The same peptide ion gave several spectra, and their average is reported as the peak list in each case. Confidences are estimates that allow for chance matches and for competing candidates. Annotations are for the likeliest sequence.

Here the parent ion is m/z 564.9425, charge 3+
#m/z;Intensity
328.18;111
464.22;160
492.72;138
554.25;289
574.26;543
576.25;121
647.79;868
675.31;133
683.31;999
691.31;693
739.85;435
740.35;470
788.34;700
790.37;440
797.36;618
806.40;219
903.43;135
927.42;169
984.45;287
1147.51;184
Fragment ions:
| m/z | ion |
|---|---|
| 554.25 | y4 |
| 691.31 | y5 +H |
| 790.37 | y6 +V |
| 927.42 | y7 +H |
| 464.22 | y7++ |
| 984.45 | y8 +G |
| 492.72 | y8++ |
| 1147.51 | y9 +Y |
| 574.26 | y9++ |
| 647.79 | y10++ +F |
| 683.31 | y11++ +A |
| 739.85 | y12++ +L |
| 797.36 | y13++ +D |
| 328.18 | b3 +VDL |
| 903.43 | b8 |
| 740.35 | y12++ iso1 |
What it could be:
1. VDLAFYGHVHSYER [99%]
Elemental formula: C78H109N21O22
Matched intensity: 85%

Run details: Biological source: Zea mays. The data were collected using CID fragmentation.